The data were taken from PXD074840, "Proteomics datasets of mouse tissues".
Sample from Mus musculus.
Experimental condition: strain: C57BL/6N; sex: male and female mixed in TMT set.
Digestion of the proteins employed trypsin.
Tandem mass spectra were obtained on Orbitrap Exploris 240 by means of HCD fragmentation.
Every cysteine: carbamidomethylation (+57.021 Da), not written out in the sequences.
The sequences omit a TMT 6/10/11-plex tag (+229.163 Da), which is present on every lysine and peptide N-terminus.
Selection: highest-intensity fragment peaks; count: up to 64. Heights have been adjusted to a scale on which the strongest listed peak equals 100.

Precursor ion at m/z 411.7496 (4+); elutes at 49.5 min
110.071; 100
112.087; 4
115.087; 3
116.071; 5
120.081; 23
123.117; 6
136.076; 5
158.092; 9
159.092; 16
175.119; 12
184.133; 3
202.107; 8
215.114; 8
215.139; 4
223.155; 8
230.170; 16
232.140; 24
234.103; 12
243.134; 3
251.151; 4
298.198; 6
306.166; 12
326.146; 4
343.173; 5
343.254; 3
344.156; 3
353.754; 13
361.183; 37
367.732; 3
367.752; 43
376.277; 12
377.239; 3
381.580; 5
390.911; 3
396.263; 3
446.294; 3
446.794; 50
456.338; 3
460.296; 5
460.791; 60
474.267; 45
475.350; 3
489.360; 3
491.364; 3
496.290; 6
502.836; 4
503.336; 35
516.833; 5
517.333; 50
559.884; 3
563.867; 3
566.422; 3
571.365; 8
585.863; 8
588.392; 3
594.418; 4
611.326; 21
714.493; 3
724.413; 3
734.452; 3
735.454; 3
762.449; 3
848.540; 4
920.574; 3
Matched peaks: 175.119 y1, 232.140 y2, 361.183 y3, 474.267 y4, 611.326 y5, 306.166 y5²⁺, 724.413 y6, 377.239 b1, 367.752 b2²⁺, 920.574 b3, 460.791 b3²⁺, 517.333 b4²⁺, 585.863 b5²⁺, 390.911 b5³⁺, 158.092 y1-NH3, 215.114 y2-NH3, 343.173 y3-H2O, 344.156 y3-NH3, 215.139 int(IE-CO), 223.155 int(IH-CO), 243.134 int(IE), 251.151 int(IH), 110.071 imm(H), 112.087 imm(R-NH3), 120.081 imm(F), 159.092 imm(W), 230.170 intact tag
Call: FKWIHIEGR
Certainty: 0.99
Modified residues: only the fixed ones | Theoretical neutral mass: 1642.9713 Da | Precursor error: -1.2 ppm | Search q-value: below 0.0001 | Protein match: Ketohexokinase (Khk, P97328) | Position in protein: 133-141 | Order not shown by the fragments: none